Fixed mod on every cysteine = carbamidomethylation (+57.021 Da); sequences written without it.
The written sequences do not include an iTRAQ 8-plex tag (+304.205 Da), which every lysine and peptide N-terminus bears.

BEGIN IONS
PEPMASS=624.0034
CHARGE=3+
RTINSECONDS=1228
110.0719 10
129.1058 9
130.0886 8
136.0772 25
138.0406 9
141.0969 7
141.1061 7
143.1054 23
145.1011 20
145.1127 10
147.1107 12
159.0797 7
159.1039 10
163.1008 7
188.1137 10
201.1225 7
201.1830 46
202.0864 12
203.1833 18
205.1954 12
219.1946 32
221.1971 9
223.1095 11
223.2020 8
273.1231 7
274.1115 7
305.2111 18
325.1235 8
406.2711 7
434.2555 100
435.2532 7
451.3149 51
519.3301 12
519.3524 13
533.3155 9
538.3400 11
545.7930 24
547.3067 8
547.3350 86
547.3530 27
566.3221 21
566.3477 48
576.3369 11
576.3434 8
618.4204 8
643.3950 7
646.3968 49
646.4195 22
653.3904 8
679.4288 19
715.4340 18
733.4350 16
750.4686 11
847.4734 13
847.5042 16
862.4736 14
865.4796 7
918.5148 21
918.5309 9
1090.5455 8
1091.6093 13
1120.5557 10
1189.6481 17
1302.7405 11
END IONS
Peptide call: ELVSNASDALDK
ID confidence: 99%
Could also be: -
Formula: C66[13C]14H136N20[15N]2O28
Theoretical neutral mass: 1869.0305 Da
Precursor mass error: -22.5 ppm
Explained intensity: 44%
Cleavages seen: 11 of 11
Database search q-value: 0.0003
Neutral mass: 1868.988 Da
Residues the ladder does not order: none
Explained peaks:
451.3149: y1
566.3477: y2
679.4288: y3
750.4686: y4
865.4796: y5
434.2555: b1
547.3350: b2
646.3968: b3
733.4350: b4
847.4734: b5
918.5148: b6
1120.5557: b8
715.4340: b4-H2O
519.3524: a2
618.4204: a3
305.2111: intact tag

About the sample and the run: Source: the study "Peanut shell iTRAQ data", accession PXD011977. The sample was sourced from Arachis hypogaea. Recorded for this sample: run type: fraction series; material: shell; extract: high-pH reversed-phase peptide fraction; itraq channels: mixed treatment conditions. Digestion was done with trypsin. Run on TripleTOF 5600.